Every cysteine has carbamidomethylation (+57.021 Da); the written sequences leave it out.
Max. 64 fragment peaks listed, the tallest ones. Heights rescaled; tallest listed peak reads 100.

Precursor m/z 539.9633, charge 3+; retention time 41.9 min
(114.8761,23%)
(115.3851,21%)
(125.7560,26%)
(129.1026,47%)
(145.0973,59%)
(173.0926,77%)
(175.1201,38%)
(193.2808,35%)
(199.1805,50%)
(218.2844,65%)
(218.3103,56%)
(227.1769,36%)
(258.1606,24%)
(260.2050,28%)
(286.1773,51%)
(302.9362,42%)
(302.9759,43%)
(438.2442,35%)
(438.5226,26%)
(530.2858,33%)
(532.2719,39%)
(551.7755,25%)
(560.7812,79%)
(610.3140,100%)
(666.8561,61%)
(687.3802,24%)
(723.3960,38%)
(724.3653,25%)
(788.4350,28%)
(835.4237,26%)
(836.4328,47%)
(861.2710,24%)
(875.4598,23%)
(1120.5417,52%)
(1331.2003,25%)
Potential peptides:
  TAILVGGMSTQKQQR | 99%
Formula: C67H120N22O22S | Monoisotopic mass: 1616.8668 Da | Error: +0.8 ppm | Explained intensity: 57% | Bond coverage: 9 of 14 | From protein: ATP-dependent RNA helicase DDX24 (DDX24, Q9GZR7) | Stretches of unproven order: T1-A2, G7-M8, Q11-Q14
Peak labels:
145.0973 a2
173.0926 b2
175.1201 y1
199.1805 int(IL-CO)
227.1769 int(IL)
286.1773 b3
438.2442 y7++
532.2719 y9++
551.7755 y10-H2O++
560.7812 y10++
610.3140 y11++
666.8561 y12++
687.3802 y5
723.3960 y13++
788.4350 y6
875.4598 y7
1120.5417 y10

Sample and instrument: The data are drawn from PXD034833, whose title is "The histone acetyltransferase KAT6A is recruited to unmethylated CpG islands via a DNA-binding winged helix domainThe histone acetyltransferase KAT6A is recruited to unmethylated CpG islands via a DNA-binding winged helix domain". Species of origin: Homo sapiens. Conditions of this sample: strain: HEK293; material: cells; extract: FLAG immunoprecipitation. The proteins had been digested by trypsin. Data were collected with HCD fragmentation on Q Exactive HF.